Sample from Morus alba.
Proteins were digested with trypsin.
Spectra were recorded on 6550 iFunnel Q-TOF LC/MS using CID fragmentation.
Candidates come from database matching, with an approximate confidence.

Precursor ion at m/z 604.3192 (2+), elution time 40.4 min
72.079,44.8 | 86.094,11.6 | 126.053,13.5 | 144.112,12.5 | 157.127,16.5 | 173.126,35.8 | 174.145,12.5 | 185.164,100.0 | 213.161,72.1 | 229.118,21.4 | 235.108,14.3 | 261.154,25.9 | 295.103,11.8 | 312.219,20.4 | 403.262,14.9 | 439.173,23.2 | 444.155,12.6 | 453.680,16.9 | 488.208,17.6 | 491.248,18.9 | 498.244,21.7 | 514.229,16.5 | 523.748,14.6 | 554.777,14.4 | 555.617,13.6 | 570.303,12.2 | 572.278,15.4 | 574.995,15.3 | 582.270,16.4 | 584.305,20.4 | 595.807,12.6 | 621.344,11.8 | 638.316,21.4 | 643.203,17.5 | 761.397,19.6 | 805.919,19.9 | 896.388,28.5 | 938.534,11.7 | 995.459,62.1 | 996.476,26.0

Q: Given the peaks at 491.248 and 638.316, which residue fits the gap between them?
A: Spacing 147.068 -> phenylalanine (F), residue mass 147.068.

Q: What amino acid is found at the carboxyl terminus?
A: The residue is lysine (K).

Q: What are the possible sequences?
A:
1. VIVEEFDQTK | 90%

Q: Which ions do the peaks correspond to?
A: 491.25 = y4 | 638.32 = y5 | 896.39 = y7 | 995.46 = y8 | 498.24 = y8(2+) | 554.78 = y9(2+) | 213.16 = b2 | 570.30 = b5 | 185.16 = a2 | 595.81 = precursor-NH3(2+) | 229.12 = int VE | 72.08 = imm V | 86.09 = imm L/I

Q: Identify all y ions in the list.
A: y4, y5, y7, y8 and y9.